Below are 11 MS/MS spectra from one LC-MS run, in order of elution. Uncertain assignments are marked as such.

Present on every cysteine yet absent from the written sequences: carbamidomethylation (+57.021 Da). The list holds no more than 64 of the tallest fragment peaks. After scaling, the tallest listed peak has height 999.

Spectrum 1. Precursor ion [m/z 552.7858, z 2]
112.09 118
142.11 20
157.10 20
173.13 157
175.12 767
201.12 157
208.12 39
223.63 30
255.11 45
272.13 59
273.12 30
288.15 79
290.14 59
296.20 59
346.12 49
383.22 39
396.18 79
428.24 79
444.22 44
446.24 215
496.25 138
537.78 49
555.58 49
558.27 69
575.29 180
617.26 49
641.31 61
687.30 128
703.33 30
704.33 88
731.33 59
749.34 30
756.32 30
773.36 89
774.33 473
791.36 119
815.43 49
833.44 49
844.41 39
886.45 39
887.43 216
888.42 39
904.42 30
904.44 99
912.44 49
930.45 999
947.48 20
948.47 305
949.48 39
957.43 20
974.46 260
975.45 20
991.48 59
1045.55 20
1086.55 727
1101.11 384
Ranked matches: {"LSISEERDR": 0.99}
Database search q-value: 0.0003; Neutral mass: 1103.557 Da; Order taken from the database: none
Peak labels: [(175.12, "y1"), (290.14, "y2"), (446.24, "y3"), (575.29, "y4"), (288.15, "y4²⁺"), (704.33, "y5"), (791.36, "y6"), (396.18, "y6²⁺"), (904.44, "y7"), (991.48, "y8"), (496.25, "y8²⁺"), (201.12, "b2"), (815.43, "b7"), (930.45, "b8"), (272.13, "y2-H2O"), (273.12, "y2-NH3"), (428.24, "y3-H2O"), (558.27, "y4-NH3"), (687.30, "y5-NH3"), (773.36, "y6-H2O"), (774.33, "y6-NH3"), (886.45, "y7-H2O"), (887.43, "y7-NH3"), (444.22, "y7-NH3²⁺"), (974.46, "y8-NH3"), (296.20, "b3-H2O"), (383.22, "b4-H2O"), (641.31, "b6-H2O"), (912.44, "b8-H2O"), (173.13, "a2"), (346.12, "SEE internal"), (112.09, "imm R-NH3")]

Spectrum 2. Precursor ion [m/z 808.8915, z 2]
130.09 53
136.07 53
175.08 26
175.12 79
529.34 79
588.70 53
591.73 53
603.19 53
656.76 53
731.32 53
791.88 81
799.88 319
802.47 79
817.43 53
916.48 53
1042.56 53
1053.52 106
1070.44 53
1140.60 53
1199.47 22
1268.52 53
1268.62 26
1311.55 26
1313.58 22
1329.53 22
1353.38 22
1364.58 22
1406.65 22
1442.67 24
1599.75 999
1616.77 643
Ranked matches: {"QGYQSHNSADGAIIR": 0.90}
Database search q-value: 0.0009; Neutral mass: 1615.768 Da; Order taken from the database: Q1-Y3, S5-H6, N7-D10, G11-I14
Peak labels: [(175.12, "y1"), (529.34, "y5"), (916.48, "y9"), (1140.60, "y11"), (1268.62, "y12"), (1442.67, "b14"), (1070.44, "b10-H2O"), (1199.47, "b12-NH3"), (1311.55, "b13-H2O"), (799.88, "parent-H2O²⁺"), (1616.77, "parent")]

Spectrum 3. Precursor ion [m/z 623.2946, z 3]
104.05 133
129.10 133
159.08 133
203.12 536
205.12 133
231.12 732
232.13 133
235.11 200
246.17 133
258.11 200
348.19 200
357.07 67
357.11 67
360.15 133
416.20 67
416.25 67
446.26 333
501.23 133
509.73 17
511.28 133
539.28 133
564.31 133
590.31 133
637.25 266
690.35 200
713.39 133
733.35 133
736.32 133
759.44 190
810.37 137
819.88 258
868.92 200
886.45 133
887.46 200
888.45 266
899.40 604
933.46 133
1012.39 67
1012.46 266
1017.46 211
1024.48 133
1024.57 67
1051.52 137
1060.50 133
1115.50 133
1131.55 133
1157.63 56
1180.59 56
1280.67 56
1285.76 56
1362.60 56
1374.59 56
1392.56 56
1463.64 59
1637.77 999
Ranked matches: {"MVEEAEKYAQQDAEVK": 0.90}
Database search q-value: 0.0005; Neutral mass: 1866.862 Da; Order taken from the database: M1-V2, A5-E6, A9-D12, A13-K16
Peak labels: [(446.26, "y4"), (888.45, "y8"), (1051.52, "y9"), (590.31, "y10²⁺"), (690.35, "y12²⁺"), (1637.77, "y14"), (231.12, "b2"), (129.10, "y1-H2O"), (203.12, "a2"), (104.05, "imm M")]

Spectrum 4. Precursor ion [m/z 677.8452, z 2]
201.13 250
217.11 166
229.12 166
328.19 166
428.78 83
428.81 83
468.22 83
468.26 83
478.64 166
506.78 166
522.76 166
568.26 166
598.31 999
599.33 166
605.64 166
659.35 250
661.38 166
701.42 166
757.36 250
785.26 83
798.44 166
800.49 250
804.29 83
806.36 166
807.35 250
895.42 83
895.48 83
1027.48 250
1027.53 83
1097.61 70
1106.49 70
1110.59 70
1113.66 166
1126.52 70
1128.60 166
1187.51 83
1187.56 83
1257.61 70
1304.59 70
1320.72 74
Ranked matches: {"LDVDNSIPEQPK": 0.90}
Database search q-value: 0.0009; Neutral mass: 1353.676 Da; Order taken from the database: L1-D2, V3-N5, S6-I7, P8-K12
Peak labels: [(598.31, "y5"), (798.44, "y7"), (229.12, "b2"), (757.36, "b7")]

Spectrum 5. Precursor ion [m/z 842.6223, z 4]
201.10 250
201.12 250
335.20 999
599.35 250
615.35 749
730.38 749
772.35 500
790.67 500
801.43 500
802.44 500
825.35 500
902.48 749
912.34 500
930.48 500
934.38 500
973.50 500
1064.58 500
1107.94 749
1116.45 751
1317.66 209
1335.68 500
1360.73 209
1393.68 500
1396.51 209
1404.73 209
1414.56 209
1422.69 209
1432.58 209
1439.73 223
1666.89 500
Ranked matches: {"ESNCPHADLSGYTHDGSFQQYATADAVQAAR": 0.60}
Neutral mass: 3366.460 Da
Peak labels: [(615.35, "y6"), (730.38, "y7"), (801.43, "y8"), (902.48, "y9"), (973.50, "y10"), (1432.58, "b13"), (1116.45, "b20²⁺"), (1414.56, "b13-H2O"), (1107.94, "b20-NH3²⁺")]

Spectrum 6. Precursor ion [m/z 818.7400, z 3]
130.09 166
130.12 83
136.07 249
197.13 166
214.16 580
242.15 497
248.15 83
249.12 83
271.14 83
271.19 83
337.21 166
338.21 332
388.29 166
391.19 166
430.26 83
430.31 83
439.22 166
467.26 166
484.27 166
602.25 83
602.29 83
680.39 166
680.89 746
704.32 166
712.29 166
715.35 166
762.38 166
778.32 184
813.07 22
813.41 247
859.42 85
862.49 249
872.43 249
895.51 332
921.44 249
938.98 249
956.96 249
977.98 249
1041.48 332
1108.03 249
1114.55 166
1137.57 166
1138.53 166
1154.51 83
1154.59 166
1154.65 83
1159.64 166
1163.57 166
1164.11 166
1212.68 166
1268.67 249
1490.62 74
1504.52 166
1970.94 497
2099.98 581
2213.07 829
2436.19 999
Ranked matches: {"QIIEEVCQSTKENTELLYEK": 0.90}
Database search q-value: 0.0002; Neutral mass: 2453.198 Da; Order taken from the database: V6-C7, Q8-L17, Y18-K20
Peak labels: [(439.22, "y3"), (921.44, "y15²⁺"), (1970.94, "y16"), (2099.98, "y17"), (2213.07, "y18"), (1163.57, "y19²⁺"), (242.15, "b2"), (484.27, "b4"), (872.43, "b7"), (130.09, "y1-NH3"), (1041.48, "y17-H2O²⁺"), (1154.59, "y19-H2O²⁺"), (338.21, "b3-NH3"), (467.26, "b4-NH3"), (214.16, "a2"), (813.07, "parent-NH3³⁺"), (136.07, "imm Y")]

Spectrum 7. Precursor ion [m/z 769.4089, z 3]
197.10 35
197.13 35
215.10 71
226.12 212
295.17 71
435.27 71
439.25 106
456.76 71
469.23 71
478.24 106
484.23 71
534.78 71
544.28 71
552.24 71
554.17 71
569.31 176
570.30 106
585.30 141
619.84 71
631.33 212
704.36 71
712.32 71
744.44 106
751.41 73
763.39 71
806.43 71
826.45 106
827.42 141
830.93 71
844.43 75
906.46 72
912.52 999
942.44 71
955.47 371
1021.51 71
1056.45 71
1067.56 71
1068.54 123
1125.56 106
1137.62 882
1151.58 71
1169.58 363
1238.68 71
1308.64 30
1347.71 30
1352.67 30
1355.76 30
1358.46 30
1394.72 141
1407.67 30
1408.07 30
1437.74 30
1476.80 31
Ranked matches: {"ALLHDNYQITPQPAIVELDR": 0.90}
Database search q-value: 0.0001; Neutral mass: 2305.205 Da; Order taken from the database: A1-H4, D5-Y7, P11-Q12, P13-I15, V16-R20
Peak labels: [(631.33, "y5"), (912.52, "y8"), (456.76, "y8²⁺"), (1137.62, "y10"), (569.31, "y10²⁺"), (1238.68, "y11"), (619.84, "y11²⁺"), (435.27, "b4"), (827.42, "b7"), (955.47, "b8"), (478.24, "b8²⁺"), (1068.54, "b9"), (534.78, "b9²⁺"), (1169.58, "b10"), (585.30, "b10²⁺"), (1394.72, "b12"), (469.23, "b8-H2O²⁺"), (1151.58, "b10-H2O"), (763.39, "parent-H2O³⁺"), (226.12, "PQ internal")]

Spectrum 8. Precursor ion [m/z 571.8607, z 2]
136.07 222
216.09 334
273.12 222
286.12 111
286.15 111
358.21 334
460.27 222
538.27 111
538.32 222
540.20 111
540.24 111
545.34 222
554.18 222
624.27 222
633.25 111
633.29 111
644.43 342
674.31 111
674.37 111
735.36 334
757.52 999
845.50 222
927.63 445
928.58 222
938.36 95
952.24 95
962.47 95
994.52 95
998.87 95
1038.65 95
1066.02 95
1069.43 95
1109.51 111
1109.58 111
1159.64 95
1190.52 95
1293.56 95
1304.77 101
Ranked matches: {"SQGILLATLVK": 0.90}
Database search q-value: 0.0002; Neutral mass: 1141.707 Da; Order taken from the database: S1-Q2, L6-K11
Peak labels: [(644.43, "y6"), (757.52, "y7"), (927.63, "y9"), (273.12, "b3"), (1038.65, "y10-NH3")]

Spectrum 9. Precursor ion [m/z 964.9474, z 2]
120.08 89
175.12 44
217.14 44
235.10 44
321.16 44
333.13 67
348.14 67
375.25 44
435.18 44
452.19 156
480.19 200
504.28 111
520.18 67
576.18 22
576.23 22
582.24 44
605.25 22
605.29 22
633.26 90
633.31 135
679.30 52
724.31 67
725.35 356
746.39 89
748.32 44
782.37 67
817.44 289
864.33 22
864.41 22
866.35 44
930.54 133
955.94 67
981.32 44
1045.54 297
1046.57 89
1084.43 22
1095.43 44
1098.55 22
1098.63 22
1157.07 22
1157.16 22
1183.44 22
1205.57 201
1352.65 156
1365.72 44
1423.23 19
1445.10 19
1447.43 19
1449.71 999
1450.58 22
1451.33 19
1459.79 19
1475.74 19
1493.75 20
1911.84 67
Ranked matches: {"FSMNPFCDIALEESLR": 0.99}
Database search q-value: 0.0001; Neutral mass: 1927.880 Da; Order taken from the database: F1-S2, E13-L15
Peak labels: [(175.12, "y1"), (504.28, "y4"), (633.31, "y5"), (746.39, "y6"), (817.44, "y7"), (930.54, "y8"), (1045.54, "y9"), (1205.57, "y10"), (1352.65, "y11"), (1449.71, "y12"), (725.35, "y12²⁺"), (782.37, "y13²⁺"), (235.10, "b2"), (480.19, "b4"), (724.31, "b6"), (348.14, "b3-H2O"), (1095.43, "b9-NH3"), (452.19, "a4"), (955.94, "parent-H2O²⁺"), (520.18, "PFCD internal"), (633.26, "PFCDI internal"), (120.08, "imm F")]

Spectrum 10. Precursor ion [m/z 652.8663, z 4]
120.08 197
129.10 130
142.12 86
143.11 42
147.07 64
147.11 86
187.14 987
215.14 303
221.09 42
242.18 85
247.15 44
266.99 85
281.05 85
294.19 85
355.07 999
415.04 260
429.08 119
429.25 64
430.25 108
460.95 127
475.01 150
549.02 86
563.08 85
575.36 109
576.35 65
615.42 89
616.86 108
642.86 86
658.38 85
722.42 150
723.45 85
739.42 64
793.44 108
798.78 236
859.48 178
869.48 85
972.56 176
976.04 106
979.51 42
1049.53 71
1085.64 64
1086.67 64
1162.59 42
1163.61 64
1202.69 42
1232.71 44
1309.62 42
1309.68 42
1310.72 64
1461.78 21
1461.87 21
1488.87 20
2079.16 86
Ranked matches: {"TLSDLKVDYLDLFLIHFPIAFK": 0.90}
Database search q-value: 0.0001; Neutral mass: 2607.436 Da; Order taken from the database: T1-L2, S3-L5, V7-L12, P18-F21
Peak labels: [(147.11, "y1"), (575.36, "y5"), (722.42, "y6"), (859.48, "y7"), (430.25, "y7²⁺"), (972.56, "y8"), (1085.64, "y9"), (1232.71, "y10"), (616.86, "y10²⁺"), (976.04, "y16²⁺"), (2079.16, "y17"), (798.78, "y20³⁺"), (215.14, "b2"), (658.38, "b6"), (739.42, "b7-H2O"), (187.14, "a2"), (242.18, "LK internal"), (120.08, "imm F")]

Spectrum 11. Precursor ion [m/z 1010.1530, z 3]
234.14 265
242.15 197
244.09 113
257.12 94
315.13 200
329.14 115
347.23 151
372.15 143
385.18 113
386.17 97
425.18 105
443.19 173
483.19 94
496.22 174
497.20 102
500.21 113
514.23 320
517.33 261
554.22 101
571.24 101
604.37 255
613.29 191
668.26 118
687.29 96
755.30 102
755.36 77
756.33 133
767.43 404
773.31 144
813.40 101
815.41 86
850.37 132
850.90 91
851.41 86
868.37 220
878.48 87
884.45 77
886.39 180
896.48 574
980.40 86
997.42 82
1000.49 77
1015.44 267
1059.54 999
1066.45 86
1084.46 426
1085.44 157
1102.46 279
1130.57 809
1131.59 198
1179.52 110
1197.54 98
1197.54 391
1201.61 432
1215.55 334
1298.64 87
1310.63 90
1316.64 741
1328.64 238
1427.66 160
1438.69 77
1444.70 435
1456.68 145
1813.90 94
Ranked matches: {"EAQNAGDSLESILQGAQDAAYEYSGLLSK": 0.99}
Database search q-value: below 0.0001; Neutral mass: 3027.437 Da; Order taken from the database: E1-Q3, D7-S8, G15-A16, G25-L26, S28-K29
Peak labels: [(234.14, "y2"), (347.23, "y3"), (517.33, "y5"), (604.37, "y6"), (767.43, "y7"), (896.48, "y8"), (1059.54, "y9"), (1130.57, "y10"), (1201.61, "y11"), (1316.64, "y12"), (1444.70, "y13"), (850.90, "y16²⁺"), (1813.90, "y17"), (329.14, "b3"), (443.19, "b4"), (514.23, "b5"), (571.24, "b6"), (773.31, "b8"), (886.39, "b9"), (1015.44, "b10"), (1102.46, "b11"), (1215.55, "b12"), (1328.64, "b13"), (1456.68, "b14"), (1298.64, "y12-H2O"), (1427.66, "y13-NH3"), (425.18, "b4-H2O"), (496.22, "b5-H2O"), (497.20, "b5-NH3"), (554.22, "b6-NH3"), (668.26, "b7-H2O"), (755.30, "b8-H2O"), (868.37, "b9-H2O"), (997.42, "b10-H2O"), (1084.46, "b11-H2O"), (1085.44, "b11-NH3"), (1197.54, "b12-H2O"), (1310.63, "b13-H2O"), (1438.69, "b14-H2O"), (242.15, "LQ internal"), (244.09, "QD internal"), (257.12, "QGA internal"), (315.13, "AQD internal"), (372.15, "GAQD internal"), (385.18, "AQNA internal"), (386.17, "AQDA internal")]

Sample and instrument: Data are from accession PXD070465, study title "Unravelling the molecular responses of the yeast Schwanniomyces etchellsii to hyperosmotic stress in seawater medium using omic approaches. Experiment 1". The sample: organism: Schwanniomyces etchellsii; strain: CECT 11406; material: yeast cells. enzyme=trypsin. Instrument: TripleTOF 6600+.